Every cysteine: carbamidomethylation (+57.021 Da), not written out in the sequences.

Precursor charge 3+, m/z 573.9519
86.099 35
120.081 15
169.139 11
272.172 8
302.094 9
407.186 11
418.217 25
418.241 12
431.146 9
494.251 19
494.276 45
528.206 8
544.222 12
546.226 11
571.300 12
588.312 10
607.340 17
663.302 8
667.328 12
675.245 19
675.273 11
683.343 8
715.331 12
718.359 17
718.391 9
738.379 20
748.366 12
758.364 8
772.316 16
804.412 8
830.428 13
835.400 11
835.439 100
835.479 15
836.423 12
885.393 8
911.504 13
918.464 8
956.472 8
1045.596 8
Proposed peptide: LMDGEEPLPMLPSYK (99%)
Modified residues: none | Monoisotopic mass: 1718.8259 Da | Mass error: +4.6 ppm | Intensity explained: 45% | Backbone bonds with an ion: 7 of 14 | Protein: DNA topoisomerase 2-alpha (TOP2A, P11388) | Protein's organism: Homo sapiens | Measured neutral mass: 1718.834 Da
Fragment assignments: {"494.251": "y_4", "607.340": "y_5", "738.379": "y_6", "835.439": "y_7", "418.217": "y_7 2+", "546.226": "b_5", "675.273": "b_6", "772.316": "b_7", "885.393": "b_8", "528.206": "b_5-H2O", "302.094": "int(DGE)", "86.099": "immonium L/I"}

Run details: The biological source of the sample is Homo sapiens. Shotgun proteome profiling of a human induced pluripotent stem cell line using a long monolithic silica C18 column without prefractionation. Replicate injections were measured to build a protein database; no experimental comparison is designed. Tryptic peptides from 4 µg cell lysate, injected onto 2 m monolithic silica C18 capillary column (100 µm i.d.), 8 h gradient at 500 nL/min, TripleTOF 5600. Sample details: material: induced pluripotent stem cells; strain: 32R1-P32. Digestion protease: trypsin. Instrument of acquisition: TripleTOF 5600.